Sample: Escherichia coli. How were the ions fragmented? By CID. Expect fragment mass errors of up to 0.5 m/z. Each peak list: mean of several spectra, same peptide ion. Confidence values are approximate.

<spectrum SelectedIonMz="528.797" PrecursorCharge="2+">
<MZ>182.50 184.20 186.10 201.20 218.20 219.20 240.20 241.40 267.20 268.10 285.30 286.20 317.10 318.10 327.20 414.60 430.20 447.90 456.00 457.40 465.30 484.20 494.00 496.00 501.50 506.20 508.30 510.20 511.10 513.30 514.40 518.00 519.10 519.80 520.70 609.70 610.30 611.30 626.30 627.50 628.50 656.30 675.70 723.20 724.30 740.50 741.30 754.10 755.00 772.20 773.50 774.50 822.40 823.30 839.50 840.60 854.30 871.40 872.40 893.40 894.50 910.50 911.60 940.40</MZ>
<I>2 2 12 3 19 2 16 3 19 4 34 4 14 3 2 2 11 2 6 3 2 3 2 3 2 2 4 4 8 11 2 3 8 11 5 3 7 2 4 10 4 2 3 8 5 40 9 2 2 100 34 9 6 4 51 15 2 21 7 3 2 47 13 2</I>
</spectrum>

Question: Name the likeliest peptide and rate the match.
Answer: GKVPMNIVAQ
Estimated probability: 0.99

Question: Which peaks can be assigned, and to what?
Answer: y2 (218.20), y3 (317.10), y4 (430.20), y7 (772.20), y8 (871.40), b2 (186.10), b3 (285.30), b5 (513.30), b6 (627.50), b7 (740.50), b8 (839.50), b9 (910.50), b3-18 (267.20), b6-17 (610.30), b8-17 (822.40), b9-17 (893.40), p-18(2+) (519.80), b5 M+1 (514.40), b6-17 M+1 (611.30), b6 M+1 (628.50), b8-17 M+1 (823.30), b8 M+1 (840.60), y8 M+1 (872.40), b9-17 M+1 (894.50), b9 M+1 (911.60)

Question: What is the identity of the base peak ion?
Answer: m/z 772.20: y7, the last 7 residues (PMNIVAQ), charge 1+.

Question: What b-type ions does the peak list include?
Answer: b2, b3, b5, b6, b7, b8 and b9.